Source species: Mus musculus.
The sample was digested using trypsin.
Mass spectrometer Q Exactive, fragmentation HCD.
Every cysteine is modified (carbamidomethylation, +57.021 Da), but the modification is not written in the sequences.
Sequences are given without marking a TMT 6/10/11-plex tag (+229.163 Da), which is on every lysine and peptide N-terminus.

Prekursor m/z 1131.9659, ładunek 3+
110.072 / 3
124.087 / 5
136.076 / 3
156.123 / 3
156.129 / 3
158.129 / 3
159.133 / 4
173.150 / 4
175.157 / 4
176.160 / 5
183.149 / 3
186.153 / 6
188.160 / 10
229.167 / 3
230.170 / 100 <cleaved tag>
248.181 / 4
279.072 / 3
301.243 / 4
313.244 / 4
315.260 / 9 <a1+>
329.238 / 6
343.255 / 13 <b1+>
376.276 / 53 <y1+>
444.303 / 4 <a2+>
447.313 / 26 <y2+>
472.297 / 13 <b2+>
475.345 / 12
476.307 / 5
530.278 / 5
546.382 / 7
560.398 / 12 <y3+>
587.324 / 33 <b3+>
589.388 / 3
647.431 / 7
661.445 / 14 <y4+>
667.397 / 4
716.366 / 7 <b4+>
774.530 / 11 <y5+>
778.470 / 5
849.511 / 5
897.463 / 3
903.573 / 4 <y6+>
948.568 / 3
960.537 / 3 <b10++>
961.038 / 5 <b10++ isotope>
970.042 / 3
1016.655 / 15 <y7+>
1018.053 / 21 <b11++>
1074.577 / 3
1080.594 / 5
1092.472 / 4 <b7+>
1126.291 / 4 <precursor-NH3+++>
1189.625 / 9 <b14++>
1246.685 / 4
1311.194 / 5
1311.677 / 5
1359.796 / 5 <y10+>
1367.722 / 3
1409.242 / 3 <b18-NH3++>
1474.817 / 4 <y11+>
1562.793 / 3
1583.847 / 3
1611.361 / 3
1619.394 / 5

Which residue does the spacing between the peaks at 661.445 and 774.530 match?
With a residue mass of 113.084, leucine or isoleucine (L/I) matches the gap of 113.085.

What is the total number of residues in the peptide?
Number of residues: 21.

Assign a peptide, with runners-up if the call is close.
LEDECSELKKDIDDLELTLAK [0.99]